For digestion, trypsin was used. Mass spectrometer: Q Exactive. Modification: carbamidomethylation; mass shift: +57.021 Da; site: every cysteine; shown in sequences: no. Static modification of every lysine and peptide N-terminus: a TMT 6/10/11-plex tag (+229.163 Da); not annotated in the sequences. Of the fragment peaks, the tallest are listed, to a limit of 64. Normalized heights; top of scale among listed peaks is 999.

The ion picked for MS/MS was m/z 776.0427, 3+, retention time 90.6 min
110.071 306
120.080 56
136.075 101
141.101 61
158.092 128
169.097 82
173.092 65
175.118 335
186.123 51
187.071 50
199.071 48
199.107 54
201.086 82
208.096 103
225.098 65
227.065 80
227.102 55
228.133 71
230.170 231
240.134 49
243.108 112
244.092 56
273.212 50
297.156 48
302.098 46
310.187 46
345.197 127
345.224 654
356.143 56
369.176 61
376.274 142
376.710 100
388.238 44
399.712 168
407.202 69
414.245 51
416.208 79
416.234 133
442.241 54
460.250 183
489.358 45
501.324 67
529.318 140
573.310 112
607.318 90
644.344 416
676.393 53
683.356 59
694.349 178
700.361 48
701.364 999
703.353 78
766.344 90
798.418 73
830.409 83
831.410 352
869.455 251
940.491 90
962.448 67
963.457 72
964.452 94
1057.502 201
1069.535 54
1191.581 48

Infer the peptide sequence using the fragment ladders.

The precursor, m/z 776.0427 with charge state 3+, has neutral mass 2325.106 Da.

For the y series, read from the C-terminus and start from water plus a proton (19.018):
y1 175.118: +156.100 = R
y3 345.224: +170.106 = a gap (could be A + V, or G + L/I, in either order)
y4 460.250: +115.026 = D
y5 607.318: +147.068 = F
y6 694.349: +87.031 = S
y7 831.410: +137.061 = H
y9 1057.502: +226.092 = a gap (could be E + P, in either order)
What is left from the last y ion to MH+: 1268.61 = an unresolved gap

Take a proton (1.007) as the start and read the b series from the N-terminus:
b1 345.197: +344.190 = D with the terminal +229.16
b2 416.234: +71.037 = A
b3 529.318: +113.084 = L/I
b4 644.344: +115.026 = D
b5 701.364: +57.020 = G
b6 798.418: +97.054 = P
b7 869.455: +71.037 = A
b8 940.491: +71.036 = A
b9 1069.535: +129.044 = E

The complement of y 1057.502 lies 200.08 from b 1069.535: a gap (could be A + E, in either order)

Combined: DALDGPAAE{200.08}{226.092}HSFD{170.106}R. These steps give only the mass of each gap. Leu and Ile weigh the same, so both are written L.

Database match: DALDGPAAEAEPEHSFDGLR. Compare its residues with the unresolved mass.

200.08 Da is AE, whose residues add up to 200.080.
226.092 Da is PE, whose residues add up to 226.095.
170.106 Da is GL, whose residues add up to 170.106.
Peptide mass: 2325.108 Da (calculated).

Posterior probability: 0.99
Interpreted peaks: 175.118 -> y1 | 345.224 -> y3 | 460.250 -> y4 | 607.318 -> y5 | 694.349 -> y6 | 831.410 -> y7 | 416.208 -> y7²⁺ | 1057.502 -> y9 | 345.197 -> b1 | 416.234 -> b2 | 529.318 -> b3 | 644.344 -> b4 | 701.364 -> b5 | 798.418 -> b6 | 869.455 -> b7 | 940.491 -> b8 | 1069.535 -> b9 | 158.092 -> y1-NH3 | 442.241 -> y4-H2O | 407.202 -> y7-H2O²⁺ | 683.356 -> b5-H2O | 388.238 -> a2 | 501.324 -> a3 | 141.101 -> internal PA-CO | 169.097 -> internal PA | 173.092 -> internal AE-CO | 199.107 -> internal EP-CO | 201.086 -> internal AE | 225.098 -> internal HS | 227.102 -> internal EP | 240.134 -> internal PAA | 297.156 -> internal GPAA | 356.143 -> internal EPE | 369.176 -> internal PAAE | 110.071 -> imm H | 120.080 -> imm F | 230.170 -> intact tag